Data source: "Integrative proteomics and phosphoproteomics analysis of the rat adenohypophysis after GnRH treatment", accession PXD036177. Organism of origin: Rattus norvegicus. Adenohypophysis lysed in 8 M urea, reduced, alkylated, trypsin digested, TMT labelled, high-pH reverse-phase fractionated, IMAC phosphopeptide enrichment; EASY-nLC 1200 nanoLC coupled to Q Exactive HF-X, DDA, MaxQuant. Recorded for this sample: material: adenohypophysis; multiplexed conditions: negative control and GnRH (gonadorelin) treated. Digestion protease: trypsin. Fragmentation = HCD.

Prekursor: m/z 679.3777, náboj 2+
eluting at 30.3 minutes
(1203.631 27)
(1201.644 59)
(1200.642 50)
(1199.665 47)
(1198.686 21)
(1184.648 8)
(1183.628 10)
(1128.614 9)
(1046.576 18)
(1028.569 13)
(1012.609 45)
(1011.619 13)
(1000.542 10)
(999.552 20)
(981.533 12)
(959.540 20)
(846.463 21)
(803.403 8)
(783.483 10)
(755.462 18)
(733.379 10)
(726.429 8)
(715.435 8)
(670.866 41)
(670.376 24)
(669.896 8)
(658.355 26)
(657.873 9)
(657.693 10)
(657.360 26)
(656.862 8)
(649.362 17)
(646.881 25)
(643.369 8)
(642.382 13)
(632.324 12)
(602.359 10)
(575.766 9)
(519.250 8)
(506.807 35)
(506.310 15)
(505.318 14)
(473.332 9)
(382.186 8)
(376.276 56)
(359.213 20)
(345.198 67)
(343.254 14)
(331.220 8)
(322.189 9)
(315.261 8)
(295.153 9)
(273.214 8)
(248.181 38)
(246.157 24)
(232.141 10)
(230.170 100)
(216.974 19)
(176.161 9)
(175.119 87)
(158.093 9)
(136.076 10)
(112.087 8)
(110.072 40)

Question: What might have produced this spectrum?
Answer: (tmt)-EC(cam)LTLLSHR
Certainty: confident, 99%

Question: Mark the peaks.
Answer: 110.072 (imm(H)), 112.087 (imm(R-NH3)), 158.093 (y1-NH3), 175.119 (y1), 230.170 (tag ion), 295.153 (y2-NH3), 331.220 (a1), 359.213 (b1), 382.186 (y3-NH3), 519.250 (b2), 632.324 (b3), 670.376 (prec-H2O++), 670.866 (prec-NH3++), 726.429 (y6), 733.379 (b4), 846.463 (b5), 959.540 (b6), 981.533 (y8-H2O), 999.552 (y8), 1028.569 (b7-H2O), 1046.576 (b7), 1183.628 (b8)

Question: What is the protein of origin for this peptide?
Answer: Metaxin-1 (Mtx1, A0A0G2JU49), residues 330 to 338 (other genes whose proteins hold it: 1).

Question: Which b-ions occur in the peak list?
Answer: b1, b2, b3, b4, b5, b6, b7 and b8.

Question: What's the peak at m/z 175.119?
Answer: The signal at m/z 175.119 is annotated y1: the last residue (R), charge 1+.

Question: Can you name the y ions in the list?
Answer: y1, y6 and y8.